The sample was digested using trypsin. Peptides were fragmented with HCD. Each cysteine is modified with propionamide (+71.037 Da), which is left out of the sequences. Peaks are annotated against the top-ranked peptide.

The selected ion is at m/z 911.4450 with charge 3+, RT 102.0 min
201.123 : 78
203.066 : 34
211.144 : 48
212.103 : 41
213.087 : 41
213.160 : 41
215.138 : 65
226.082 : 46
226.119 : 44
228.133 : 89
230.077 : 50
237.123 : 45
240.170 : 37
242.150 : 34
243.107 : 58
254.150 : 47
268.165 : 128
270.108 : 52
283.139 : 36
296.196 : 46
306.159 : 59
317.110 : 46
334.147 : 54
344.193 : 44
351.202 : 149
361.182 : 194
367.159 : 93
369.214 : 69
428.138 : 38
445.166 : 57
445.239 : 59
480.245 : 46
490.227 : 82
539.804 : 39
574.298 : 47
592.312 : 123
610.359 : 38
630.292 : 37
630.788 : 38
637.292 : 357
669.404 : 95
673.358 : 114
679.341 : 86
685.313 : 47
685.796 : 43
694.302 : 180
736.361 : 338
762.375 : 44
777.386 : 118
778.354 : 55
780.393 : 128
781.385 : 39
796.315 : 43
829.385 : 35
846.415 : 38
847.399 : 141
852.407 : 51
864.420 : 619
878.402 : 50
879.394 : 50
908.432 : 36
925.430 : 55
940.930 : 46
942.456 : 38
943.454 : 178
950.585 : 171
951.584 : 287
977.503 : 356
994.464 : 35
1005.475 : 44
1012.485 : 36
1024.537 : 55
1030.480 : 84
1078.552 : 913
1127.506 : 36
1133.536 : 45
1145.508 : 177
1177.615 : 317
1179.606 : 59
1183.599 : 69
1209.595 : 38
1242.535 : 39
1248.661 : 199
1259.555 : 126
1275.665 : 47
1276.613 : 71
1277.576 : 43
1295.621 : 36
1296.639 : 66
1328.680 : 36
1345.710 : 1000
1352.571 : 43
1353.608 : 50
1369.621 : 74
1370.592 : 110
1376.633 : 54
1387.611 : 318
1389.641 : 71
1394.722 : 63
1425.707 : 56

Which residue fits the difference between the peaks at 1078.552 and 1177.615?
The gap equals 99.063 and corresponds to valine (V), which has a residue mass of 99.068.

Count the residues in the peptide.
The peptide has 24 residues.

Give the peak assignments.
internal-VT = 201.123, internal-SD = 203.066, internal-TI = 215.138, internal-QP = 226.119, internal-QV = 228.133, internal-DN = 230.077, internal-IQ = 242.150, internal-NQ = 243.107, internal-PAV = 268.165, internal-SDN = 317.110, b3 = 344.193, y3 = 361.182, internal-PAVT = 369.214, internal-SDNQ = 445.166, b4 = 445.239, y8-18^2+ = 480.245, y4 = 490.227, b5-18 = 574.298, b5 = 592.312, internal-PAVTIQ = 610.359, y5 = 637.292, y12^2+ = 673.358, b6 = 679.341, b12-18^2+ = 685.313, b12-17^2+ = 685.796, b12^2+ = 694.302, y6 = 736.361, b7-18 = 762.375, b14^2+ = 778.354, b7 = 780.393, y7-18 = 846.415, y7-17 = 847.399, y7 = 864.420, b16^2+ = 878.402, b8-18 = 925.430, b8 = 943.454, y8 = 977.503, b9-18 = 1012.485, b9 = 1030.480, y9 = 1078.552, b10-18 = 1127.506, b10 = 1145.508, y10 = 1177.615, b11-17 = 1242.535, y11 = 1248.661, b11 = 1259.555, y12-17 = 1328.680, y12 = 1345.710, b12-17 = 1370.592, b12 = 1387.611

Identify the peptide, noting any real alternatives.
KSQTFSTYSDNQPAVTIQVFEGER [0.99]

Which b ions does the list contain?
b3, b4, b5, b6, b7, b8, b9, b10, b11, b12, b14 and b16.

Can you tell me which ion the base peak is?
Identity of m/z 1345.710: y12 - the last 12 residues (PAVTIQVFEGER), charge 1+.

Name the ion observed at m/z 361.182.
m/z 361.182 is due to y3, that is, the last 3 residues (GER), charge 1+.

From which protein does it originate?
Heat shock protein 70 (PANT1444_LOCUS8553, A0A7S0HIU1, Phaeocystis antarctica), residues 141 to 164.